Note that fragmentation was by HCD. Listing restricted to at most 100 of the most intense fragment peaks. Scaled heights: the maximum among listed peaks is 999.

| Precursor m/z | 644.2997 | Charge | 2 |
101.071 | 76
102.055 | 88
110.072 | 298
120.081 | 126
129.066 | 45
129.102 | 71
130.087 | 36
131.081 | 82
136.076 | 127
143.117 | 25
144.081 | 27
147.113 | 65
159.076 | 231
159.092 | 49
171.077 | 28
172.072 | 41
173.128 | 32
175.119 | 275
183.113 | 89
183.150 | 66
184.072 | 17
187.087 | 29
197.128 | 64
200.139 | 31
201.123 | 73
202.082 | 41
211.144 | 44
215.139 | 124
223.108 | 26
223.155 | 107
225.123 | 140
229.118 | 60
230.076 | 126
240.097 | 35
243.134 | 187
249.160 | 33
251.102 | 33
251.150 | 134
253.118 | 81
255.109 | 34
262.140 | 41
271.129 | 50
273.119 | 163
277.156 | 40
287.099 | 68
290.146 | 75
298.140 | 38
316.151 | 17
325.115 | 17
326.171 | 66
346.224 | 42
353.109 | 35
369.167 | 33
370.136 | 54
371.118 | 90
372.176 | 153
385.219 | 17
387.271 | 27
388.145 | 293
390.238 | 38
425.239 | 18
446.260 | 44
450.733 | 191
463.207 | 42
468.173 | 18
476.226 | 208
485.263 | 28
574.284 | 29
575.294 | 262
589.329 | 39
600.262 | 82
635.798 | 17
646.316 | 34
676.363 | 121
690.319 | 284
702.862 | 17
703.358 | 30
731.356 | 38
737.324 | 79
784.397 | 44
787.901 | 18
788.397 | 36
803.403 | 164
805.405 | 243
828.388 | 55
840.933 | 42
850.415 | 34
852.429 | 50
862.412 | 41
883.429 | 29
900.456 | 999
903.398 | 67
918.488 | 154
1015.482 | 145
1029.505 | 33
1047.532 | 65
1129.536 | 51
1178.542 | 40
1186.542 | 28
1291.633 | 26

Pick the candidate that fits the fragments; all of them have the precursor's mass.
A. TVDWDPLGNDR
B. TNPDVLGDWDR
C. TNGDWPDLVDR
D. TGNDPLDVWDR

Choose D, TGNDPLDVWDR. Matched b and y ions: 6 for A, 4 for B, 8 for C and 14 for D.

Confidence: very high, 99%
What each peak is:
y1: 175.119
y2: 290.146
y3: 476.226
y4: 575.294
y5: 690.319
y6: 803.403
y7: 900.456
y7^2: 450.733
y8: 1015.482
y9: 1129.536
y10: 1186.542
b2: 159.076
b3: 273.119
b4: 388.145
y7-17: 883.429
b3-18: 255.109
b4-18: 370.136
b4-17: 371.118
b5-17: 468.173
a2: 131.081
internal-GN: 172.072
internal-PL-28: 183.150
internal-LD-28: 201.123
internal-ND-28: 202.082
internal-PL: 211.144
internal-LD: 229.118
internal-ND: 230.076
internal-GND: 287.099
internal-DPL: 326.171
internal-PLDV: 425.239
imm. W: 159.092
Further peaks fit a co-eluting peptide: HLIYLINDVLHHC[Carbamidomethyl]QR [z=3] - b2 251.150, y3 463.207, y4 600.262, y5 737.324, y6 850.415, y9 1178.542, y10 1291.633